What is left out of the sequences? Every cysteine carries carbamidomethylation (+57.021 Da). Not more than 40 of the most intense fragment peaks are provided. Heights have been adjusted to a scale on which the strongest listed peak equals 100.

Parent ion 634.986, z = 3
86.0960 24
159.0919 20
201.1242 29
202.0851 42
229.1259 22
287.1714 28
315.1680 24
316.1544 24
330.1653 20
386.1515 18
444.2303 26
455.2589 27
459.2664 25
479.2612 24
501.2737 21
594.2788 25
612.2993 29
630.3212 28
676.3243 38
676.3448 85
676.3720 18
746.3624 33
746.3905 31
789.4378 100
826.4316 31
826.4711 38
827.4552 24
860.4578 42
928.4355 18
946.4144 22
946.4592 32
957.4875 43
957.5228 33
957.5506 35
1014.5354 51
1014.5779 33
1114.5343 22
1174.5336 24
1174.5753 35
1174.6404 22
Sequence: SGGLSVEVCGPALSQQWK (0.99)
PTMs: only the fixed ones; Molecular formula: C82H131N23O27S; Explained intensity: 60%; Bonds covered: 10 of 17; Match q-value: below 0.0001; Protein match: Polypeptide N-acetylgalactosaminyltransferase 2 (GALNT2, Q10471); Position in protein: 547-564; Organism: Homo sapiens; Order taken from the database: S1-G3, S5-V6, S14-K18
Marked peaks:
86.0960 24 immonium L/I
159.0919 20 immonium W
201.1242 29 int(LS)
202.0851 42 b3
229.1259 22 unknown
287.1714 28 a4
315.1680 24 b4
316.1544 24 int(SVE)
330.1653 20 y5-NH3 2+
386.1515 18 int(CGPA)
444.2303 26 y3-NH3
455.2589 27 unknown
459.2664 25 unknown
479.2612 24 y8 2+
501.2737 21 b6
594.2788 25 unknown
612.2993 29 b7-H2O
630.3212 28 b7
676.3243 38 unknown
676.3448 85 y5
676.3720 18 unknown
746.3624 33 unknown
746.3905 31 unknown
789.4378 100 y6
826.4316 31 unknown
826.4711 38 unknown
827.4552 24 unknown
860.4578 42 y7
928.4355 18 b10-H2O
946.4144 22 b10
946.4592 32 unknown
957.4875 43 unknown
957.5228 33 y8
957.5506 35 unknown
1014.5354 51 y9
1014.5779 33 unknown
1114.5343 22 b12
1174.5336 24 unknown
1174.5753 35 y10
1174.6404 22 unknown

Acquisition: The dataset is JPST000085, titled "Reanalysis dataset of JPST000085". Species sampled: Homo sapiens. Experimental condition: strain: 585A1 induced pluripotent stem cell line; material: cells. Protease: trypsin. MS used: TripleTOF 5600.